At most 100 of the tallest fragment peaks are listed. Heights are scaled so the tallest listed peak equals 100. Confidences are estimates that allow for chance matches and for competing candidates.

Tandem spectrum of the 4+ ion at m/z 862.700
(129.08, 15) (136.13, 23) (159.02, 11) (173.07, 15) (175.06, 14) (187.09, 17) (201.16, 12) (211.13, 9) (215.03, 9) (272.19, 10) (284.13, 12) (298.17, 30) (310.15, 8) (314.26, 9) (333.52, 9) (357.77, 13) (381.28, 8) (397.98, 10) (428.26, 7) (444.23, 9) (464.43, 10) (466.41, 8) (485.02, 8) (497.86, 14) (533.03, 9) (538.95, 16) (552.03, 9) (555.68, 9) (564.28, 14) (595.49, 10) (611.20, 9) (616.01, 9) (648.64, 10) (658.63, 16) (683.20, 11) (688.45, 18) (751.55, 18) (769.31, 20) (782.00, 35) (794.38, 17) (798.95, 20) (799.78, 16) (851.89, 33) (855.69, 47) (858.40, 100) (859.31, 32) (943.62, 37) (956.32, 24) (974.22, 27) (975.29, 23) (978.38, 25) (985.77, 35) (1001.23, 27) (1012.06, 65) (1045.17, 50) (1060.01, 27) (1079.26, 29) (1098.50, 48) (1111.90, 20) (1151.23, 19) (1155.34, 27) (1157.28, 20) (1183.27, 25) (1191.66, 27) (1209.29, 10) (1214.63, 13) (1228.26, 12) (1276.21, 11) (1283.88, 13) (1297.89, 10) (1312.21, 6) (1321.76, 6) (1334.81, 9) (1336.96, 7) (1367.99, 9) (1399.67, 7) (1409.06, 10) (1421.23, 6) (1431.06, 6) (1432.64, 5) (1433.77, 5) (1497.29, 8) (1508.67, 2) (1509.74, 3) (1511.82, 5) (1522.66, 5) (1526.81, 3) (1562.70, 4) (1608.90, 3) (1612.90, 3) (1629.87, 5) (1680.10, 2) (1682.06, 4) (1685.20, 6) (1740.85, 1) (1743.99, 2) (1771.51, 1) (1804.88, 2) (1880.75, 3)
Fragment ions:
* 175.06 = y1 +R
* 272.19 = y2 +P
* 428.26 = y3 +R
* 782.00 = y21+++
* 1367.99 = y24++ +YVE
* 1432.64 = y25++ +E
* 943.62 = b17++
* 1098.50 = b19++ +YF
* 1191.66 = b21++ +GE
* 1283.88 = b23++ +IA
* 751.55 = y6-NH3
* 1399.67 = b12-NH3
* 1511.82 = b13-H2O
* 129.08 = a1
* 136.13 = Y immonium
Best hit: RSPNEEYVEVGRLGPSDYFGEIALLLNRPR at M+1 [65%] / RSPNEEYVEVGRLGPSDYFGEIALLLN[Deamidated]RPR [10%] / other [25%]
Precursor neutral mass: 3446.771 Da (M+1 peak)

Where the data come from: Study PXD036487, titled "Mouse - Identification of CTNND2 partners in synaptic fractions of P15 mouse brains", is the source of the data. Organism of origin: Mus musculus. The sample: strain: Swiss; material: brain synaptic membrane fraction; time: postnatal day 15. Proteins were digested with trypsin. The mass spectrometer used was Orbitrap Fusion, with HCD as the fragmentation method. Fragment masses are of low resolution, good to about 0.5 m/z.